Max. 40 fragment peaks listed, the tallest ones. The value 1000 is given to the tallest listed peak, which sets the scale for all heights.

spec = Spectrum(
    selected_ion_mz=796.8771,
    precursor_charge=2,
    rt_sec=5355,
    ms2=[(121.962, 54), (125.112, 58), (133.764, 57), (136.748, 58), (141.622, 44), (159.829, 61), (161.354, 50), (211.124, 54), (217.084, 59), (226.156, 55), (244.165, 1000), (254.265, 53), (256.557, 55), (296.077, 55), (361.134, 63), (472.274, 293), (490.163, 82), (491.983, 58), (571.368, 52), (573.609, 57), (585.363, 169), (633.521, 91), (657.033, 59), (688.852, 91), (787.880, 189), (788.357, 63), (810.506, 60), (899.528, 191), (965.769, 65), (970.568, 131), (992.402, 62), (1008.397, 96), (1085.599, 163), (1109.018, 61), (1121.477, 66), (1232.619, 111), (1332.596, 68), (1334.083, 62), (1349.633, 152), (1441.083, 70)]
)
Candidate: TDGSM(+15.99)DASNILK(+100.02)PK (99%)
Chemical formula: C65H109N17O27S; Precursor error: -0.2 ppm; Explained intensity: 65%; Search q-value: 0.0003; Protein: Heat shock protein 78, mitochondrial (HSP78, P33416); Protein positions: 226-239; Taxon: Saccharomyces cerevisiae; Precursor neutral mass: 1591.740 Da
Labelled peaks: 244.165 = y2, 472.274 = y3, 899.528 = y7, 787.880 = precursor-H2O²⁺, 585.363 = y4, 1085.599 = y9, 970.568 = y8, 1232.619 = y10, 1008.397 = b10, 688.852 = y12²⁺, 490.163 = b5-H2O, 1121.477 = b11, 361.134 = b4, 788.357 = precursor-NH3²⁺, 217.084 = b2, 226.156 = y2-H2O

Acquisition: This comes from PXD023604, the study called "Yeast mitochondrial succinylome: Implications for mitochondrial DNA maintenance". Sample from Saccharomyces cerevisiae. Mitoplast proteins acetone-precipitated, reduced, alkylated, trypsin-digested, oxidised with H2O2, C18 SPE; 5% kept for protein background, 95% enriched with anti-succinyllysine antibody resin; LC-MS/MS on LTQ Orbitrap Elite. Recorded for this sample: material: mitochondria (mitoplasts); genotype: wild type; extract: anti-succinyllysine enrichment. The enzyme used for digestion was trypsin. Spectra were recorded on LTQ Orbitrap Elite using HCD fragmentation.